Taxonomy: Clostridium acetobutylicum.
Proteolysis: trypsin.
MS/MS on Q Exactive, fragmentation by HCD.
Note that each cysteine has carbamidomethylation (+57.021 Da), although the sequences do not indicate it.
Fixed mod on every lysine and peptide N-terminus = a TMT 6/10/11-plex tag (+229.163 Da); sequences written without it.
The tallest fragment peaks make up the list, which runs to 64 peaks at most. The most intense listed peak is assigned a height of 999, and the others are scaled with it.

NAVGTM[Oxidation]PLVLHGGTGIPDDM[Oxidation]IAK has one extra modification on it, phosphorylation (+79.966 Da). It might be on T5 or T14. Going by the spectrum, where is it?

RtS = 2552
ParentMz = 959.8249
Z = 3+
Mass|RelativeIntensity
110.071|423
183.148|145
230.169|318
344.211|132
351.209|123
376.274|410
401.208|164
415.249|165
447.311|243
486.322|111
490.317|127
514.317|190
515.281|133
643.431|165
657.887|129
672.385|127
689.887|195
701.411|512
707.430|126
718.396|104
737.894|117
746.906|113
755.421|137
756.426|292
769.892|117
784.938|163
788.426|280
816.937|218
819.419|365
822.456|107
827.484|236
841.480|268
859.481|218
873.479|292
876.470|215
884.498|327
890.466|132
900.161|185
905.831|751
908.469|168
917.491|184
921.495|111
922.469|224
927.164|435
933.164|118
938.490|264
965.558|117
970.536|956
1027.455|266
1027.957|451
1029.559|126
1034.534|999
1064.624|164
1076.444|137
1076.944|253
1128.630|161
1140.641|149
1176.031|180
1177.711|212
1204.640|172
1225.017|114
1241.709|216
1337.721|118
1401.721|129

There is a fit between b11^2 at 689.887, b6 at 819.419 and b10 at 1241.709 and T14, and none between b11^2 at 689.887, b6 at 819.419 and b10 at 1241.709 and T5. Site = T14; peptide = NAVGTM[Oxidation]PLVLHGGT[Phospho]GIPDDM[Oxidation]IAK.

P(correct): 0.99
Explained peaks: y7 1034.534, y7-CH4SO 970.536, p-H3PO4^3 927.164, immonium H 110.071, y1 376.274, b6 819.419, tag ion 230.169, b16-H3PO4^2 873.479, b14-H3PO4^2 788.426, p-CH4SO^3 938.490, y2 447.311, b16^2 922.469, b15-H3PO4^2 816.937, b10 1241.709, b10-CH4SO 1177.711, b11^2 689.887, b3 514.317, y9 1204.640, b2 415.249, y4-CH4SO 643.431, b9-CH4SO 1064.624, b9 1128.630, y9-CH4SO 1140.641, b6-CH4SO 755.421, b1 344.211, y12-H3PO4 1401.721, b5 672.385, b8 1029.559, y4 707.430, b8-CH4SO 965.558, y13-H3PO4^2 769.892, b13^2 746.906, a3 486.322, y5 822.456, b12^2 718.396